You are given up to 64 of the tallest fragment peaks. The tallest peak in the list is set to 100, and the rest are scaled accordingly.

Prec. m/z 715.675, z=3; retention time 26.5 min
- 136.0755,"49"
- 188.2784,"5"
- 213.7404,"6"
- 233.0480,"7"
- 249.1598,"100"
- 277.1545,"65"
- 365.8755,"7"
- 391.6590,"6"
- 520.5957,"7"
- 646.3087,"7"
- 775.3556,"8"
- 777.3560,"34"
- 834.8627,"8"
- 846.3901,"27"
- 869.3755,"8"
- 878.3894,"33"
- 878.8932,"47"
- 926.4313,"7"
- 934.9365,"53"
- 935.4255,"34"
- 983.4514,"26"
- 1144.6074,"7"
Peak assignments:
y(5): 646.3087
y(6): 775.3556
y(7): 846.3901
y(8): 983.4514
y(14)^2: 777.3560
y(15)^2: 834.8627
y(16)^2: 878.3894
y(17)^2: 934.9365
b(2): 277.1545
y(16)-H2O^2: 869.3755
y(17)-NH3^2: 926.4313
a(2): 249.1598
immonium Y: 136.0755
y(16)^2 isotope: 878.8932
Proposed peptides:
- YIISN(deam)GIDDGLHAEDDQLR	90%
Mods: deamidation on N5 | Monoisotopic mass: 2144.0022 Da | Protein's organism: Homo sapiens

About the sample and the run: Species sampled: Homo sapiens. Tissue/cell lysates in RIPA, 50 ug run on SDS-PAGE, 75-150 kDa band excised, in-gel trypsin digestion without alkylation, nanoLC Dionex Ultimate 3000 with Q Exactive PRM. Conditions of this sample: method: PRM, Q Exactive, gel band 75-150 kDa. Fragmentation type: HCD.